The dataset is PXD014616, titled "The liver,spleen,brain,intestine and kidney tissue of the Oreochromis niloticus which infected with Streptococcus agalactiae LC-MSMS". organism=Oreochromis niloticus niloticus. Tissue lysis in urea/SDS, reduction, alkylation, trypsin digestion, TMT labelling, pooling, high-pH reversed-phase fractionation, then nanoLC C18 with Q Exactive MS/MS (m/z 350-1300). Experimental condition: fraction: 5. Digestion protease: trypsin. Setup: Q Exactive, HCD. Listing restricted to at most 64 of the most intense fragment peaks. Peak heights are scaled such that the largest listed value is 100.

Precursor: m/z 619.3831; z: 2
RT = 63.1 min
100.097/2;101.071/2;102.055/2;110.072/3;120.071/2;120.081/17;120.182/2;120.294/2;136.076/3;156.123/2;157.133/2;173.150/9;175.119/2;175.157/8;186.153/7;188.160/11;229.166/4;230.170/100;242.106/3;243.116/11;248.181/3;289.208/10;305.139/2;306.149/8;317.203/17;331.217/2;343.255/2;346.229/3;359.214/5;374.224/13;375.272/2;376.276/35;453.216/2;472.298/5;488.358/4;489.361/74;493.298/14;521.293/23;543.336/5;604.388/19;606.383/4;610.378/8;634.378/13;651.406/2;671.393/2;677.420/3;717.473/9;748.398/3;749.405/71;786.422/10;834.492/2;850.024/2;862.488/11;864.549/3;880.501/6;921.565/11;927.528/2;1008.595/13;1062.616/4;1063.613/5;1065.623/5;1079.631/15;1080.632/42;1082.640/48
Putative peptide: [TMT6plex]-SGFLDLK[TMT6plex], probability 95%
PTMs: a TMT 6/10/11-plex tag on the N-terminus and a TMT 6/10/11-plex tag on K7 | Formula: C52[13C]8H98N10[15N]2O15 | Calculated mass: 1236.7484 Da | Mass error: +2.6 ppm | Share of listed intensity explained: 63% | Bond coverage: 6 of 6 | Observed mass: 1236.752 Da
Annotation: {"376.276": "y1 +K[TMT6plex]", "489.361": "y2 +L", "604.388": "y3 +D", "717.473": "y4 +L", "864.549": "y5 +F", "921.565": "y6 +G", "317.203": "b1 +[TMT6plex]-S", "374.224": "b2 +G", "521.293": "b3 +F", "634.378": "b4 +L", "749.405": "b5 +D", "862.488": "b6 +L", "289.208": "a1", "346.229": "a2", "493.298": "a3", "606.383": "a4", "834.492": "a6", "610.378": "p-H2O^2+", "120.081": "imm F", "230.170": "tag ion"}